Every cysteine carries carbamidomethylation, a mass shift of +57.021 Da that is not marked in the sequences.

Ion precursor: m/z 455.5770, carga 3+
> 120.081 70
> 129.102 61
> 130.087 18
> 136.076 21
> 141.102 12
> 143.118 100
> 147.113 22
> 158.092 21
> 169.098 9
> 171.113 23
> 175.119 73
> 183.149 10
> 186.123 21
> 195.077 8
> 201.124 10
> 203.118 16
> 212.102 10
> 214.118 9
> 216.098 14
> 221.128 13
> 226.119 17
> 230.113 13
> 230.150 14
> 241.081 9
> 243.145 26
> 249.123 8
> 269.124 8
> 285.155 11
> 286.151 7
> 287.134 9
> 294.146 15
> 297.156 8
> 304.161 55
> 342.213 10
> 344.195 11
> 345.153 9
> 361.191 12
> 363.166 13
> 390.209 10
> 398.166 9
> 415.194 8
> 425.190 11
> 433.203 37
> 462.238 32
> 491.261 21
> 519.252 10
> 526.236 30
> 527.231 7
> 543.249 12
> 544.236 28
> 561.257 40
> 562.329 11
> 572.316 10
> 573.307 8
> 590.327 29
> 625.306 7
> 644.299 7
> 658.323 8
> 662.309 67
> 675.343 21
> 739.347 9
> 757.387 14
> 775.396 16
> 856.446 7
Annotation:
175.119 → y1 +R
304.161 → y2 +E
433.203 → y3 +E
561.257 → y4 +Q
662.309 → y5 +T
775.396 → y6 +L
243.145 → b2 +KN
344.195 → b3 +T
491.261 → b4 +F
590.327 → b5 +V
158.092 → y1-NH3
286.151 → y2-H2O
287.134 → y2-NH3
415.194 → y3-H2O
543.249 → y4-H2O
544.236 → y4-NH3
644.299 → y5-H2O
757.387 → y6-H2O
856.446 → y7-H2O
226.119 → b2-NH3
572.316 → b5-H2O
573.307 → b5-NH3
212.102 → internal TQ-H2O
216.098 → internal NT
221.128 → internal TF-CO
230.113 → internal TQ
249.123 → internal TF
345.153 → internal NTF-H2O
363.166 → internal NTF
462.238 → internal NTFV
120.081 → imm(F)
Ranked matches:
1. KNTFVLTQEER (99%)
Chemical formula: C59H97N17O20; Monoisotopic mass: 1363.7096 Da; Error: -0.3 ppm; Intensity explained: 56%; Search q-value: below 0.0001; Organism: Proteus mirabilis

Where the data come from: Species listed for the study: Candida albicans and Proteus mirabilis HI4320. Sample conditions: strain: HI4320; medium: KBM cell culture medium; treatment: none (unconditioned medium); time: 5 h. The proteins underwent trypsin digestion. MS instrument: Q Exactive HF.